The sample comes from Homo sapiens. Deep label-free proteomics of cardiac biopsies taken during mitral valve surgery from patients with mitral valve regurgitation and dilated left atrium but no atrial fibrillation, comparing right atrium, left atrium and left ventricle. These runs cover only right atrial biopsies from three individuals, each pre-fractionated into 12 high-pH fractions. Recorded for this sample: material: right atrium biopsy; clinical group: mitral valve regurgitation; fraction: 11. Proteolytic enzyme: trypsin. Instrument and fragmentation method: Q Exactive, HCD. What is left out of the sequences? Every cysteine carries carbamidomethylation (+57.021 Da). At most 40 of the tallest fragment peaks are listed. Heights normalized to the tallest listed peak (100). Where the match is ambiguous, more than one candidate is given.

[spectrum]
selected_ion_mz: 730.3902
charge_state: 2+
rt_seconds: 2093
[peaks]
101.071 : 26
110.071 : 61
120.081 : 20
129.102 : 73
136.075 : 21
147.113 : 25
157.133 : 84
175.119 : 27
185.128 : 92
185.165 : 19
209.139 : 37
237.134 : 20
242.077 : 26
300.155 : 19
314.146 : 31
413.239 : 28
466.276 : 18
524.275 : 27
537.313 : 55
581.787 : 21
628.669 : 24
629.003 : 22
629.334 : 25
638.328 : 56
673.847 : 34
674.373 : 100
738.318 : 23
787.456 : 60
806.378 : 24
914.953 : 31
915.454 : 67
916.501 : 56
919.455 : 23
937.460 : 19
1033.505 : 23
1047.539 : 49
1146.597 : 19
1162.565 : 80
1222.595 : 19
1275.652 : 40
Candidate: LALDMEIHAYRK (99%)
Modified residues: none
Theoretical neutral mass: 1458.7653 Da
Explained intensity: 66%
Bonds covered: 10 of 11
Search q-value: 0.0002
Precursor neutral mass: 1458.766 Da
Peak assignments: 110.071 [imm. H] | 129.102 [y1-H2O+] | 136.075 [imm. Y] | 147.113 [y1+] | 157.133 [a2+] | 185.128 [b2+] | 300.155 [internal-ALD] | 413.239 [b4+] | 466.276 [y3+] | 524.275 [y8++] | 537.313 [y4+] | 581.787 [y9++] | 638.328 [y10++] | 673.847 [y11++] | 674.373 [y5+] | 787.456 [y6+] | 916.501 [y7+] | 1047.539 [y8+] | 1162.565 [y9+] | 1275.652 [y10+]